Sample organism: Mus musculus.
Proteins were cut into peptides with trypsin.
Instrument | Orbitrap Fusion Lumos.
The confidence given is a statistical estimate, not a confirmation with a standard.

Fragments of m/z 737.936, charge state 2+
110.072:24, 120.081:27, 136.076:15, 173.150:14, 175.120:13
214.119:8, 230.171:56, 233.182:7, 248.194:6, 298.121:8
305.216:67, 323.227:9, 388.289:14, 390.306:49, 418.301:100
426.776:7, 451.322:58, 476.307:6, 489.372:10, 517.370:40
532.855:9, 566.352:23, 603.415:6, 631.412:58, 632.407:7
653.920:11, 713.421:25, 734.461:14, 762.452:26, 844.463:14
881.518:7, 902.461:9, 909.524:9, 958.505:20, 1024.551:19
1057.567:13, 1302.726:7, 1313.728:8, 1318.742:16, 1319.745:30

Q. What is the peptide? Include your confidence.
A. [+304.2071]-LVNMFDK[+304.2071], probability 99%

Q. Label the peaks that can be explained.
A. 120.081 -> immonium F; 214.119 -> int. VN; 305.216 -> tag ion; 390.306 -> a1; 418.301 -> b1; 451.322 -> y1; 489.372 -> a2; 517.370 -> b2; 566.352 -> y2; 603.415 -> a3; 631.412 -> b3; 713.421 -> y3; 734.461 -> a4; 762.452 -> b4; 844.463 -> y4; 909.524 -> b5; 958.505 -> y5; 1024.551 -> b6; 1057.567 -> y6

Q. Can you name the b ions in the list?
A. b1, b2, b3, b4, b5 and b6.

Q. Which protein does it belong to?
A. Chaperone Ric-8A (Ric8a, Q3TIR3), residues 482 to 488.

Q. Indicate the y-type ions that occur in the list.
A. y1, y2, y3, y4, y5 and y6.